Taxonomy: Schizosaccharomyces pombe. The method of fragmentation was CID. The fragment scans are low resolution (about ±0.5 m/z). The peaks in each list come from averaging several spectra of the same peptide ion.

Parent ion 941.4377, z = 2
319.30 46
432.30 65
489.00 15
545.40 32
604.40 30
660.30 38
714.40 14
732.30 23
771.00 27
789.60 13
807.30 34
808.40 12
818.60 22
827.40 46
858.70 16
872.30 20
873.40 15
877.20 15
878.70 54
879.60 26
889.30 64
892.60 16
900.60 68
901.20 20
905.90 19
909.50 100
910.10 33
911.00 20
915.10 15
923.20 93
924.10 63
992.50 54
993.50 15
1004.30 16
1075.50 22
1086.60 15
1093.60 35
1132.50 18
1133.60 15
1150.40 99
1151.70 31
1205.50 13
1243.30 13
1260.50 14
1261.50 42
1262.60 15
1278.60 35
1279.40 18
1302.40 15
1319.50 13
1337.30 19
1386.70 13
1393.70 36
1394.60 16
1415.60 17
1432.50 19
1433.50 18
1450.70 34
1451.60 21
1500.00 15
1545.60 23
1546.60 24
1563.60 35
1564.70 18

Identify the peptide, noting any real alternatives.
1. LDLM(+15.99)DQGTNAM(+15.99)DILSGR (very high, 99%)

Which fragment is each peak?
- 319.30: y3
- 432.30: y4
- 545.40: y5
- 604.40: b5
- 660.30: y6
- 714.40: b6-H2O
- 732.30: b6
- 771.00: y14^2
- 789.60: b7 or y7-H2O
- 807.30: y7
- 808.40: y7 iso1
- 818.60: y15-H2O^2
- 827.40: y15^2
- 872.30: b8-H2O
- 878.70: y8
- 879.60: y8 iso1
- 992.50: y9
- 993.50: y9 iso1
- 1004.30: b9
- 1075.50: b10
- 1093.60: y10
- 1132.50: y11-H2O
- 1133.60: y11-H2O iso1
- 1150.40: y11
- 1205.50: b11-NH3
- 1278.60: y12
- 1279.40: y12 iso1
- 1319.50: b12-H2O
- 1393.70: y13
- 1394.60: y13 iso1
- 1450.70: b13
- 1451.60: b13 iso1
- 1545.60: b14-H2O
- 1546.60: b14-H2O iso1
- 1563.60: b14
- 1564.70: b14 iso1

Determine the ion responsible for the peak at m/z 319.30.
m/z 319.30 is due to y3, that is, the last 3 residues (SGR), charge 1+.

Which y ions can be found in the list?
y3, y4, y5, y6, y7, y8, y9, y10, y11, y12, y13, y14 and y15.